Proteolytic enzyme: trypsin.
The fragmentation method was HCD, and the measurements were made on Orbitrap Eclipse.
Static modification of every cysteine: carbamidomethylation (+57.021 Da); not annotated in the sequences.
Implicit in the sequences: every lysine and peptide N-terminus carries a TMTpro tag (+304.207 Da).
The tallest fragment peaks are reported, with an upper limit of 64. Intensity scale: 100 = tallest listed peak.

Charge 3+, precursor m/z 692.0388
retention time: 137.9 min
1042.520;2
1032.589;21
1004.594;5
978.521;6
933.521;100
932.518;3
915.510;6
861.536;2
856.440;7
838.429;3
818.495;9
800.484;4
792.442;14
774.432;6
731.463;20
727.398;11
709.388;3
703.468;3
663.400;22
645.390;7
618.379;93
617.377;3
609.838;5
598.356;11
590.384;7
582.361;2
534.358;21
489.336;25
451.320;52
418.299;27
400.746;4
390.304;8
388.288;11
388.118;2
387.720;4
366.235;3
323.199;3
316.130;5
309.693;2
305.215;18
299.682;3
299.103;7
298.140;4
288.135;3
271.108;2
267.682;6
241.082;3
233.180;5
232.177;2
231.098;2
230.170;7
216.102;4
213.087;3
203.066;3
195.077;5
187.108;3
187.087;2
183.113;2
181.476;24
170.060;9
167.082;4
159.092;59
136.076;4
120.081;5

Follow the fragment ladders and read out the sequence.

The precursor appears at m/z 692.0388 with charge 3+; its neutral mass is 2073.095 Da.

With water plus a proton (19.018) as the starting point, the y ladder from the C-terminus reads:
y1 451.320: +432.302 = K(+304.21)
y2 598.356: +147.036 = M(+15.99)
y3 727.398: +129.042 = E
y4 856.440: +129.042 = E
y5 1042.520: +186.080 = W
Final y -> MH+: 1031.58 = an unresolved gap

Starting from a proton (1.007), the b series reads from the N-terminus:
b1 418.299: +417.292 = L/I with the terminal +304.21
b2 489.336: +71.037 = A
b3 618.379: +129.043 = E
b4 731.463: +113.084 = L/I
b5 818.495: +87.032 = S
b6 933.521: +115.026 = D
b7 1032.589: +99.068 = V

With a calculated mass of 2073.095 Da, LAEISDVWEEM(ox)K is the matched peptide. Note that the steps do not separate L from I.

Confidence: 0.99
Annotation:
159.092 → immonium W
203.066 → int SD
267.682 → y2-CH4SO²⁺
288.135 → int WE-CO
299.682 → y2²⁺
305.215 → cleaved tag
316.130 → int WE
390.304 → a1
418.299 → b1
451.320 → y1
489.336 → b2
534.358 → y2-CH4SO
590.384 → a3
598.356 → y2
618.379 → b3
663.400 → y3-CH4SO
703.468 → a4
709.388 → y3-H2O
727.398 → y3
731.463 → b4
792.442 → y4-CH4SO
800.484 → b5-H2O
818.495 → b5
838.429 → y4-H2O
856.440 → y4
915.510 → b6-H2O
933.521 → b6
978.521 → y5-CH4SO
1004.594 → a7
1032.589 → b7
1042.520 → y5